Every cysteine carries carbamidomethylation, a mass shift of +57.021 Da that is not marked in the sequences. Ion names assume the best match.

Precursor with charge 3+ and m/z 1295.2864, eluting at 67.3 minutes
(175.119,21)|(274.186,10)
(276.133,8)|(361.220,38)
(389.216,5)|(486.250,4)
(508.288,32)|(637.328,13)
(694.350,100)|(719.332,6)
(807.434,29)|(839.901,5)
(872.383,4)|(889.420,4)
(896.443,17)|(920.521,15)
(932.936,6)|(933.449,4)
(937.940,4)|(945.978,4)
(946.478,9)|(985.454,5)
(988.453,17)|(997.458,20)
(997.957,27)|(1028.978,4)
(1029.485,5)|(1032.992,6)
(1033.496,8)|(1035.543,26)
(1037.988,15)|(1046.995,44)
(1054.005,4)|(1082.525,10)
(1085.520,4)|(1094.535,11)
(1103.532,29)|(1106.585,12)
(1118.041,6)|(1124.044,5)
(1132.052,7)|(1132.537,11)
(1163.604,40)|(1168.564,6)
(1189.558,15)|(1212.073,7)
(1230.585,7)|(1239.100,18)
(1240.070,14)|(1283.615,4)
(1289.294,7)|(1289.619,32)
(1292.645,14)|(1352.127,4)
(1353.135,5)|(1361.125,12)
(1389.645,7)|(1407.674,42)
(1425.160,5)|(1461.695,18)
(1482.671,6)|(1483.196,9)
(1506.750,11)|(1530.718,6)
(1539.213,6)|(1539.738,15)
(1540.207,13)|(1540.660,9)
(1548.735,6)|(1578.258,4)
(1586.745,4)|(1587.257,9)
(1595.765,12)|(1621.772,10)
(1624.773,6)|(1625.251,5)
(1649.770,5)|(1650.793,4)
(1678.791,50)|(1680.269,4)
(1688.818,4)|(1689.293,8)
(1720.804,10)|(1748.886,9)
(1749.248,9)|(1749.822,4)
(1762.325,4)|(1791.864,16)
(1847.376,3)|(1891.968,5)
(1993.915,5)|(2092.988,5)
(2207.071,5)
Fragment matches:
175.119  y1 +R
274.186  y2 +V
361.220  y3 +S
508.288  y4 +F
637.328  y5 +E
694.350  y6 +G
807.434  y7 +L
920.521  y8 +L
1035.543  y9 +D
1106.585  y10 +A
1163.604  y11 +G
1292.645  y12 +E
1407.674  y13 +D
1506.750  y14 +V
1621.772  y15 +D
1678.791  y16 +G
839.901  y16++
1791.864  y17 +I
896.443  y17++
945.978  y18++ +V
1054.005  y20++ +SE
1118.041  y22++ +AG
1168.564  y23++ +T
1212.073  y24++ +S
1483.196  y28++
1539.738  y29++ +L
276.133  b3 +AFG
389.216  b4 +I
719.332  b7 +NTD
1082.525  b10 +SLY
1461.695  b13 +HEL
1548.735  b14 +S
1649.770  b15 +T
1720.804  b16 +A
889.420  b17++ +G
932.936  b18++ +S
1993.915  b19 +E
997.458  b19++
2092.988  b20 +V
1046.995  b20++
1103.532  b21++ +I
1132.052  b22++ +G
1189.558  b23++ +D
1239.100  b24++ +V
1361.125  b26++ +DE
1389.645  b27++ +G
1425.160  b28++ +A
1482.671  b29++ +D
1539.213  b30++ +L
1595.765  b31++ +L
1762.325  b34++ +GEF
1530.718  b14-H2O
988.453  b19-H2O++
1037.988  b20-H2O++
1094.535  b21-H2O++
1230.585  b24-NH3++
1352.127  b26-H2O++
1586.745  b31-H2O++
1587.257  b31-NH3++
1680.269  b33-NH3++
1289.294  prec-H2O+++
1289.619  prec-NH3+++
946.478  y18++ 13C
997.957  b19++ 13C
Best candidate: AFGINTDSLYHELSTAGSEVIGDVDEGADLLGEFSVR
Match probability: 99%
Elemental formula: C169H259N43O62
Theoretical neutral mass: 3882.8436 Da
Explained intensity: 85%
Backbone bonds with an ion: 30 of 36
Protein: C-Jun-amino-terminal kinase-interacting protein 3 (MAPK8IP3, Q9UPT6)
Location: 374-410
Organism: Homo sapiens
Residues the ladder does not order: A1-G3, N5-D7, H11-L13

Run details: Sample organism: Homo sapiens. Enzyme: trypsin. Peptide fragmentation: HCD.